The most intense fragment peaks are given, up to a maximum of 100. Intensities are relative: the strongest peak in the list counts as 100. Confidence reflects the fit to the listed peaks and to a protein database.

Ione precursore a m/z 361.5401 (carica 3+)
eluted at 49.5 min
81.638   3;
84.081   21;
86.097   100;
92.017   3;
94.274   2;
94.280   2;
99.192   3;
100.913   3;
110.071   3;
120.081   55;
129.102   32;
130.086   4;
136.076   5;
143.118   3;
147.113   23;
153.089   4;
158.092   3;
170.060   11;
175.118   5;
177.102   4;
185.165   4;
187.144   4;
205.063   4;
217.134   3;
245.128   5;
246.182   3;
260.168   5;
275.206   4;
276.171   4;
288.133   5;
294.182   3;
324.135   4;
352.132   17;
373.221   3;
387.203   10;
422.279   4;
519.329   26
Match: M(ox)GFVIPFKK [0.99]
Mods: oxidation on M1
Backbone bonds with an ion: 6 of 8
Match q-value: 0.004
Order not shown by the fragments: M1-G2, V4-I5
Peak annotations: 84.081 is K-NH3 immonium; 86.097 is L/I immonium; 120.081 is F immonium; 129.102 is y1-H2O; 130.086 is y1-NH3; 147.113 is y1; 205.063 is b2; 217.134 is int. PF-CO; 245.128 is int. PF; 260.168 is y4^2; 275.206 is y2; 276.171 is int. FK; 288.133 is b3-CH4SO; 324.135 is a3; 352.132 is b3; 373.221 is int. PFK; 387.203 is b4-CH4SO; 422.279 is y3; 519.329 is y4

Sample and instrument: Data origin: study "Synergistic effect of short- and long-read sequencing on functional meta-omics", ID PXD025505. The sample: organism: human gut metagenome; material: feces; clinical group: healthy; extract: protein fraction from sequential DNA/RNA/protein extraction, in-gel tryptic digest. For digestion, trypsin was used. The mass spectrometer used for acquisition was Q Exactive HF.